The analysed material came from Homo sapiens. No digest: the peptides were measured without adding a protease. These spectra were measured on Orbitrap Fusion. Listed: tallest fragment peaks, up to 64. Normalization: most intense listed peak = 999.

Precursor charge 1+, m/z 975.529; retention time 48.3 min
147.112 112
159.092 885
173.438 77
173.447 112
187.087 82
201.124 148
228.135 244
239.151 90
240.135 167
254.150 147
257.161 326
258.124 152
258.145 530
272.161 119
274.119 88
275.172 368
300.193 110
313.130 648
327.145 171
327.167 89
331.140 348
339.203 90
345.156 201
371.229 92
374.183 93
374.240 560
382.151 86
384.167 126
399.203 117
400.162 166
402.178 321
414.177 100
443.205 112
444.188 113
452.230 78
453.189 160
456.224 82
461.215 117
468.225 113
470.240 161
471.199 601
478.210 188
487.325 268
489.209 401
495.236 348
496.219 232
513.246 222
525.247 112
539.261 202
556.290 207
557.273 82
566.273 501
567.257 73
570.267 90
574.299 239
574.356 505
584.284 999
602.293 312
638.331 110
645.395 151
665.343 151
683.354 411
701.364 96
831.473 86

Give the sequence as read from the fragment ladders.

The precursor is at m/z 975.529, its charge is 1+, and its neutral mass is 974.522 Da.

y series (read from the C-terminus; start 19.018, water plus a proton):
y1 147.112: +128.094 = K
y2 275.172: +128.060 = Q
y3 374.240: +99.068 = V
y4 487.325: +113.085 = L/I
y5 574.356: +87.031 = S
y6 645.395: +71.039 = A
y7 831.473: +186.078 = W
Remaining mass between the last y ion and MH+: 144.06 = possibly G + S (order not shown)

b ladder, read from the N-terminal end, beginning with a proton (1.007):
b? 331.140: +330.133 = a gap, not read here
b? 402.178: +71.038 = A
b? 489.209: +87.031 = S
b? 602.293: +113.084 = L/I
b? 701.364: +99.071 = V
Gap between the last b ion and the whole peptide (MH+, less water): 256.15 = possibly K + Q (order not shown)

These singly charged ions give only part of the sequence: [144.06 Da]WASLVQK. Read L as L or I.

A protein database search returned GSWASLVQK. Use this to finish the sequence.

GS accounts for the 144.06 gap (calc. 144.053).
Its calculated mass is 974.519 Da, and the precursor gives 974.522.

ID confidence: very strong, 99%
Fragment annotation:
584.284,b6-H2O
159.092,Imm-W
471.199,b5-H2O
374.240,y3
574.356,y5
683.354,b7-H2O
489.209,b5
275.172,y2
331.140,b3
257.161,y2-H2O
402.178,b4
602.293,b6
487.325,y4
228.135,internal VQ
574.299,a6
345.156,internal SWA
327.145,internal SWA-H2O
258.124,internal WA
645.395,y6
201.124,internal SL
254.150,internal ASL-H2O
384.167,b4-H2O
272.161,internal ASL
461.215,a5
147.112,y1
300.193,internal SLV
701.364,b7
374.183,a4
371.229,internal ASLV
274.119,internal SW
831.473,y7